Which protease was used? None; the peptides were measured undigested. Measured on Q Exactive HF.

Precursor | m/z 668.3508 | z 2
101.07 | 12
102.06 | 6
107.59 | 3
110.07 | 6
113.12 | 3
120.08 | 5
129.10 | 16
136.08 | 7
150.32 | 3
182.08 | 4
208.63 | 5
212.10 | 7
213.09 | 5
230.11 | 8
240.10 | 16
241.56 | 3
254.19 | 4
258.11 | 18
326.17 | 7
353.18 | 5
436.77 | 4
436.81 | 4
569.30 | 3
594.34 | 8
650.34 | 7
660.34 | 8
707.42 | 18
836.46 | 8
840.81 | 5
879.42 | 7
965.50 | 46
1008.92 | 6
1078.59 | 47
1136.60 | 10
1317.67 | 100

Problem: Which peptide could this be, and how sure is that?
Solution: QEIEEIRQKY
Estimated probability: 0.99

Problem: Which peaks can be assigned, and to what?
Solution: 101.07: a(1), 102.06: imm E, 136.08: imm Y, 182.08: y(1), 230.11: a(2), 240.10: b(2)-H2O, 258.11: b(2), 353.18: b(3)-H2O, 569.30: b(9)-NH3++, 594.34: y(4), 707.42: y(5), 836.46: y(6), 965.50: y(7), 1078.59: y(8), 1136.60: b(9)-H2O

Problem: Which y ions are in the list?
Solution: y1, y4, y5, y6, y7 and y8.

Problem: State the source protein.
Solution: Serine/threonine-protein kinase 4 (STK4, Q13043), residues 457 to 466.

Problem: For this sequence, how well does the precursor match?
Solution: The theoretical value, m/z 668.3488, yields a relative error of +3.0 ppm.